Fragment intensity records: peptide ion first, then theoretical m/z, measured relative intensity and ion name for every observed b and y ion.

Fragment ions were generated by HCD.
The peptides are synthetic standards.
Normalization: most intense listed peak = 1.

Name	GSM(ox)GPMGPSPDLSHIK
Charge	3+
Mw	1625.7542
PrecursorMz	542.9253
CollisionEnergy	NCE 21
|mz|I|assignment|
|---:|---:|---:|
|145.061|0.04|b2|
|147.113|0.02|y1|
|260.197|0.02|y2|
|292.096|0.08|b3|
|299.190|0.01|y5^2|
|349.118|0.10|b4|
|397.256|0.01|y3|
|405.229|0.36|y7^2|
|446.170|0.01|b5|
|448.745|0.01|y8^2|
|484.288|0.03|y4|
|497.272|0.13|y9^2|
|525.783|0.26|y10^2|
|577.211|0.06|b6|
|591.303|0.03|y11^2|
|597.372|0.03|y5|
|634.232|0.07|b7|
|639.829|0.44|y12^2|
|668.340|1.00|y13^2|
|684.290|0.01|b14^2|
|712.399|0.04|y6|
|740.832|0.01|b15^2|
|741.858|0.21|y14^2|
|809.452|0.24|y7|
|818.317|0.05|b9|
|896.484|0.04|y8|
|993.536|0.03|y9|
|1030.397|0.01|b11|
|1050.558|0.02|y10|
//

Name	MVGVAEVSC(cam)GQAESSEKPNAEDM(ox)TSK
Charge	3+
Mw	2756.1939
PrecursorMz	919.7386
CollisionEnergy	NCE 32
|mz|I|assignment|
|---:|---:|---:|
|231.116|0.59|b2|
|234.145|0.13|y2|
|288.138|1.00|b3|
|387.206|0.17|b4|
|587.286|0.14|b6|
|597.255|0.13|y5|
|820.359|0.13|y15^2|
|911.378|0.11|y8|
|912.899|0.13|y17^2|
|1008.430|0.54|y9|
|1036.431|0.51|y19^2|
|1085.965|0.21|y20^2|
|1136.525|0.23|y10|
|1150.486|0.17|y21^2|
|1186.005|0.35|y22^2|
|1264.050|0.16|y24^2|
|1439.632|0.15|y13|
//

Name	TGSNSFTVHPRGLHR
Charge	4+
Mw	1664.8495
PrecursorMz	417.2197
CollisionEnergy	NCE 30
|mz|I|assignment|
|---:|---:|---:|
|159.076|0.17|b2|
|175.119|0.24|y1|
|246.108|0.01|b3|
|291.504|0.04|y7^3|
|312.178|0.01|y2|
|324.526|0.01|y8^3|
|358.209|0.01|y9^3|
|360.151|0.01|b4|
|368.222|0.38|y6^2|
|407.232|0.03|y10^3|
|436.242|0.03|y11^3|
|436.752|0.39|y7^2|
|447.183|0.03|b5|
|482.283|0.02|y4|
|486.286|0.37|y8^2|
|536.810|1.00|y9^2|
|610.344|0.46|y10^2|
|653.860|0.49|y11^2|
|710.881|0.12|y12^2|
|735.437|0.03|y6|
//

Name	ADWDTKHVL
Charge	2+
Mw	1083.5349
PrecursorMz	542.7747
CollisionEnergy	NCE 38
|mz|I|assignment|
|---:|---:|---:|
|132.102|0.32|y1|
|187.071|0.45|b2|
|231.170|0.31|y2|
|368.229|1.00|y3|
|449.743|0.10|y7^2|
|488.178|0.06|b4|
|496.324|0.15|y4|
|507.256|0.07|y8^2|
|597.372|0.24|y5|
|712.399|0.47|y6|
|898.478|0.09|y7|
//

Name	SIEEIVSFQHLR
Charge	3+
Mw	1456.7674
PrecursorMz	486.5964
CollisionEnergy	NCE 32
|mz|I|assignment|
|---:|---:|---:|
|175.119|0.09|y1|
|201.123|0.25|b2|
|213.135|0.01|y3^2|
|277.164|0.01|y4^2|
|288.203|0.09|y2|
|330.166|0.04|b3|
|350.698|0.05|y5^2|
|394.214|0.23|y6^2|
|425.262|0.19|y3|
|443.748|0.19|y7^2|
|459.209|0.03|b4|
|500.290|0.09|y8^2|
|553.320|0.20|y4|
|564.812|0.04|y9^2|
|572.293|0.01|b5|
|629.333|0.07|y10^2|
|700.389|0.23|y5|
|787.421|1.00|y6|
|886.489|0.55|y7|
|999.573|0.14|y8|
|1128.616|0.01|y9|
//

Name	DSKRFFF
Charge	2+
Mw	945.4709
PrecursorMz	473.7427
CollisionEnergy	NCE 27
|mz|I|assignment|
|---:|---:|---:|
|166.086|0.22|y1|
|203.066|0.05|b2|
|244.135|0.01|b4^2|
|308.666|0.01|y4^2|
|313.155|0.07|y2|
|317.669|0.02|b5^2|
|372.713|0.12|y5^2|
|391.203|0.25|b6^2|
|416.229|1.00|y6^2|
|460.223|0.01|y3|
|487.262|0.05|b4|
|616.324|0.11|y4|
|634.331|0.06|b5|
|744.419|0.09|y5|
|781.399|0.11|b6|
|831.451|0.02|y6|
//